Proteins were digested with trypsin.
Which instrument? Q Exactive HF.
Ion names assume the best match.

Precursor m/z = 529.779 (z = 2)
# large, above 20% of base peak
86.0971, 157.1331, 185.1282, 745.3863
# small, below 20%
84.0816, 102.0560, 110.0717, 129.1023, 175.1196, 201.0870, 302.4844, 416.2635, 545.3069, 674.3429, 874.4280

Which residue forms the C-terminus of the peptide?
R = arginine.

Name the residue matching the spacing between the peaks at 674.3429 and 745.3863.
The difference is 71.0434, which corresponds to alanine (A), residue mass 71.0371.

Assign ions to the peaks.
y1+ +R	175.1196
y4+ +GAL	416.2635
y5+ +E	545.3069
y6+ +E	674.3429
y7+ +A	745.3863
y8+ +E	874.4280
b2+ +LA	185.1282
a2+	157.1331
int AE	201.0870
immonium L/I	86.0971
immonium E	102.0560

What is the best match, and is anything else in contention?
LAEAEEGALR (prob. 0.99)

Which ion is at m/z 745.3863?
m/z 745.3863 is assigned as y7+, that is, the last 7 residues (AEEGALR), charge 1+.

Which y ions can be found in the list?
y1, y4, y5, y6, y7 and y8.